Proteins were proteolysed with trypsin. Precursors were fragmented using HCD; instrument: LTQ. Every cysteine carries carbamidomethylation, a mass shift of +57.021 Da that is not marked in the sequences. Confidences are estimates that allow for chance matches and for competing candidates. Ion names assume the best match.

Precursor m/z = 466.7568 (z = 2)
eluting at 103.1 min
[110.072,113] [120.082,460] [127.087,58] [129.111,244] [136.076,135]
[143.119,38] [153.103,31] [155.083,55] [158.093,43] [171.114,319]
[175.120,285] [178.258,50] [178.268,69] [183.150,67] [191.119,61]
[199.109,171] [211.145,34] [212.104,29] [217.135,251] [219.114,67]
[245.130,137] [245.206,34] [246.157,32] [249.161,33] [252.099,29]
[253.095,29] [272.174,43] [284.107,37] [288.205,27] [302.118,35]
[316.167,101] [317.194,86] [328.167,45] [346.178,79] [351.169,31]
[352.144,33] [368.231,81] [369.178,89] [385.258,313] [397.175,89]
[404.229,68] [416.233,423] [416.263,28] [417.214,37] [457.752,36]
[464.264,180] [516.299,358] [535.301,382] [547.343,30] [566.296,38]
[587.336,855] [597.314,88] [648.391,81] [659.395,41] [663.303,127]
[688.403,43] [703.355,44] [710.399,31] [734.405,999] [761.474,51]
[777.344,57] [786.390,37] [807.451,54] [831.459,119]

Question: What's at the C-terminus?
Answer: Arginine (R)

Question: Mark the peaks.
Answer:
* 175.120 = y1 +R
* 288.205 = y2 +L
* 385.258 = y3 +P
* 516.299 = y4 +M
* 587.336 = y5 +A
* 734.405 = y6 +F
* 831.459 = y7 +P
* 416.233 = y7^2
* 199.109 = b2 +TP
* 346.178 = b3 +F
* 417.214 = b4 +A
* 158.093 = y1-17
* 368.231 = y3-17
* 328.167 = b3-18
* 171.114 = a2
* 457.752 = parent-18^2
* 183.150 = int PL-28
* 191.119 = int FA-28
* 211.145 = int PL
* 217.135 = int PF-28
* 219.114 = int FA
* 245.130 = int PF
* 316.167 = int PFA
* 120.082 = imm. F

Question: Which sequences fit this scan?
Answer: {"TPFAMPLR": 0.99}

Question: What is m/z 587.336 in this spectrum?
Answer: Ion: y5. m/z: 587.336. Corresponds to the last 5 residues (AMPLR), charge 1+.

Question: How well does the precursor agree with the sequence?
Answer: The expected m/z is 466.7548, making the error +4.4 ppm.